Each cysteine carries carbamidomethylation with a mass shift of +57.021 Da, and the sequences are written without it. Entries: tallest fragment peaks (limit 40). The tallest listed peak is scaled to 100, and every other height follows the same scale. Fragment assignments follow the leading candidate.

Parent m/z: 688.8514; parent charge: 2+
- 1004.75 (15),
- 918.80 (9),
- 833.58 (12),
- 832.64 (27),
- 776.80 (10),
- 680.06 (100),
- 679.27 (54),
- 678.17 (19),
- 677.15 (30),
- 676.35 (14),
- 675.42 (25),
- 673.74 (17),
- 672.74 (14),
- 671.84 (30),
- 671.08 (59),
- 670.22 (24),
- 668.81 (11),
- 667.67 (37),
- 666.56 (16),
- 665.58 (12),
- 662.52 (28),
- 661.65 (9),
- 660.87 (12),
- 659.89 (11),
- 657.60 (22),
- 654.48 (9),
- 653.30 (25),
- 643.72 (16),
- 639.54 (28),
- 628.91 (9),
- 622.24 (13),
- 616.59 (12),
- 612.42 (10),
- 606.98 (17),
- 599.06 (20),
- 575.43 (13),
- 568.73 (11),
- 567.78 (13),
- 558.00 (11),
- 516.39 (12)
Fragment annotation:
- 516.39: y5
- 680.06: p-H2O++
Peptide matches: {"MIQTASQTGVQGR": "probable"}
Mods: none | Elemental formula: C55H97N19O20S | Bond coverage: 1 of 12 | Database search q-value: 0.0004 | Neutral mass: 1375.688 Da

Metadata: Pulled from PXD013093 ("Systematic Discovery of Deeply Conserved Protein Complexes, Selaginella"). Organism: Selaginella moellendorffii. Experimental condition: run type: fraction series; material: green tissue; extract: native protein extract, size exclusion chromatography; fraction: SEC fraction 30. The proteins were cleaved with trypsin. For these measurements the instrument was Orbitrap Fusion Lumos. Fragment tolerance: 0.5 m/z.